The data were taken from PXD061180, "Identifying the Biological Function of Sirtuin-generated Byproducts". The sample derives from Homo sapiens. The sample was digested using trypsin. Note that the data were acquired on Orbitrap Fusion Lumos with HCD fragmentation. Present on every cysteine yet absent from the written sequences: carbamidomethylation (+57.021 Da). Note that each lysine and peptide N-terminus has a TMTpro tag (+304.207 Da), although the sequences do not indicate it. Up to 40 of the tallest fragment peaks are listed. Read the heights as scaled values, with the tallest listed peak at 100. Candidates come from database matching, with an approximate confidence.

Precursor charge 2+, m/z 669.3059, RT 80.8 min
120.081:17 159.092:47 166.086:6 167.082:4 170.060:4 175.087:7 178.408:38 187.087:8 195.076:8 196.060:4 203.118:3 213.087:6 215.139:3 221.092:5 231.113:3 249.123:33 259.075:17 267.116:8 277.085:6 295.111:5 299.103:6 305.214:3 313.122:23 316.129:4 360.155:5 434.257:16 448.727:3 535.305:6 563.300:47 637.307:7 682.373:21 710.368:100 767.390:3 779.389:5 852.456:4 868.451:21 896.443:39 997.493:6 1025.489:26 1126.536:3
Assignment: EEFWEM(ox)F (99%)
Calculated mass: 1336.5970 Da
Precursor error: +0.2 ppm
Matched intensity: 78%
Species: Homo sapiens
Precursor neutral mass: 1336.597 Da
Order not fixed by the main ion series: none
Peaks accounted for:
120.081 17 F immonium
159.092 47 W immonium
166.086 6 y1
167.082 4 ?
170.060 4 ?
175.087 7 ?
178.408 38 ?
187.087 8 ?
195.076 8 ?
196.060 4 ?
203.118 3 ?
213.087 6 ?
215.139 3 ?
221.092 5 ?
231.113 3 ?
249.123 33 y2-CH4SO
259.075 17 int EM(ox)-H2O
267.116 8 ?
277.085 6 int EM(ox)
295.111 5 y2-H2O
299.103 6 ?
305.214 3 cleaved tag
313.122 23 y2
316.129 4 int WE
360.155 5 ?
434.257 16 b1
448.727 3 ?
535.305 6 a2
563.300 47 b2
637.307 7 p-CH4SO^2
682.373 21 a3
710.368 100 b3
767.390 3 ?
779.389 5 ?
852.456 4 ?
868.451 21 a4
896.443 39 b4
997.493 6 a5
1025.489 26 b5
1126.536 3 ?